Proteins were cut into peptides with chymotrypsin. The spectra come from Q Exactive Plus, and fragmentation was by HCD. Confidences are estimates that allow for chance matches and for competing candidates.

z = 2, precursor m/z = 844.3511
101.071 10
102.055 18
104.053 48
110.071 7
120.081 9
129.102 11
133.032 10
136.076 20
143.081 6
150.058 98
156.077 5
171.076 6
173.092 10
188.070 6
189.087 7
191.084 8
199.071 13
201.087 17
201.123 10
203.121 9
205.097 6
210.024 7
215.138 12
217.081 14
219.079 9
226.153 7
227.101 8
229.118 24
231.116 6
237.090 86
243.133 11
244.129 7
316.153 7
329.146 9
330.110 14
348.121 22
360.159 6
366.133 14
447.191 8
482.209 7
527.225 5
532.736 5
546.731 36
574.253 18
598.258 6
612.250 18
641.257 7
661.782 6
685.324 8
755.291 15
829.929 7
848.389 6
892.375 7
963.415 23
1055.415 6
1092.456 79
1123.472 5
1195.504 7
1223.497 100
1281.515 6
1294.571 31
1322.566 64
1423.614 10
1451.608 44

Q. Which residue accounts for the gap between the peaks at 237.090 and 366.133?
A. The observed gap, 129.043, agrees with the residue mass of glutamate (E), 129.043.

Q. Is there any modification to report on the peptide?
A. No, nothing to report.

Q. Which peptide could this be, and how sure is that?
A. AEQAERYDEMVESM
Confidence in the match: almost certain, 99%

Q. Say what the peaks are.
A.
1223.497: b_10
150.058: y_1
237.090: y_2
1092.456: b_9
1322.566: b_11
104.053: imm(M)
1451.608: b_12
546.731: b_9++
1294.571: a_11
229.118: int VE
963.415: b_8
348.121: y_3-H2O
136.076: imm(Y)
102.055: imm(E)
612.250: b_10++
201.087: b_2
217.081: int ES
366.133: y_3
199.071: int ES-H2O
1423.614: a_12
173.092: a_2
101.071: imm(Q)
201.123: int VE-CO
329.146: b_3
219.079: y_2-H2O
203.121: int MV-CO
685.324: b_6
447.191: y_4-H2O
1195.504: a_10
189.087: int ES-CO
482.209: b_8++
360.159: int EMV
231.116: int MV
848.389: b_7
661.782: b_11++

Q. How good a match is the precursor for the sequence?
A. We calculate m/z 844.3505, so the error is +0.7 ppm.

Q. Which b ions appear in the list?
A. b2, b3, b6, b7, b8, b9, b10, b11 and b12.